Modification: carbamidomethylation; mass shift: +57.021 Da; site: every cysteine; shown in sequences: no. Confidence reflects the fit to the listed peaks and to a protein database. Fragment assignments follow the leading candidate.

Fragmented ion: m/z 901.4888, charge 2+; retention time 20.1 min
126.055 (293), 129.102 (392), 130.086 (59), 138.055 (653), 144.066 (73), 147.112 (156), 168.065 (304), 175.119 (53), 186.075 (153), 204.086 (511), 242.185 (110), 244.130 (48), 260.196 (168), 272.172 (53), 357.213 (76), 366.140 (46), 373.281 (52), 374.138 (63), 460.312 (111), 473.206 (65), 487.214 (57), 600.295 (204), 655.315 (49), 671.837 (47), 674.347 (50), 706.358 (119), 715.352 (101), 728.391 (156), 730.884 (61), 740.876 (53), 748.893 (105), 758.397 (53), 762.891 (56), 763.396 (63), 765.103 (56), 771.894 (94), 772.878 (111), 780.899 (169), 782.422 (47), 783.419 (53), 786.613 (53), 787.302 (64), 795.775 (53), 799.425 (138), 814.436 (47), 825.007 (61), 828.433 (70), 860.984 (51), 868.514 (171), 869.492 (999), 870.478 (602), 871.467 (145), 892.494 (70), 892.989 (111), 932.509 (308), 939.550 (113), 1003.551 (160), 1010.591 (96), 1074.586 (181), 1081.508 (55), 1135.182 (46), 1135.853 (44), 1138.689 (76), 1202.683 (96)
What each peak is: 147.112 is y1 +K, 260.196 is y2 +L, 373.281 is y3 +L, 460.312 is y4 +S, 932.509 is y8, 1003.551 is y9 +A, 1074.586 is y10 +A, 1202.683 is y11 +K, 780.899 is y14^2 +DQD, 242.185 is b2 +LK, 357.213 is b3 +D, 600.295 is b5 +QD, 728.391 is b6 +K, 799.425 is b7 +A, 671.837 is b12^2, 715.352 is b13^2 +S, 771.894 is b14^2 +L, 828.433 is b15^2 +L, 129.102 is y1-H2O, 130.086 is y1-NH3, 868.514 is y8-CH4SO, 939.550 is y9-CH4SO, 1010.591 is y10-CH4SO, 1138.689 is y11-CH4SO, 762.891 is b14-H2O^2, 869.492 is prec-CH4SO^2, 374.138 is PEM(+15.99) internal, 473.206 is PEM(+15.99)V internal, 487.214 is KDQD internal, 763.396 is b14-H2O^2 iso1
Match: LKDQDKAAPEM(+15.99)VSLLK - 99%
Modifications: oxidation on M11; Chemical formula: C78H136N20O26S; Bond coverage: 10 of 15; Protein: Glutaryl-CoA dehydrogenase, mitochondrial (GCDH, Q92947); Organism: Homo sapiens

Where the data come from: The biological material was derived from Homo sapiens. The digest was prepared with trypsin. Fragmented by HCD.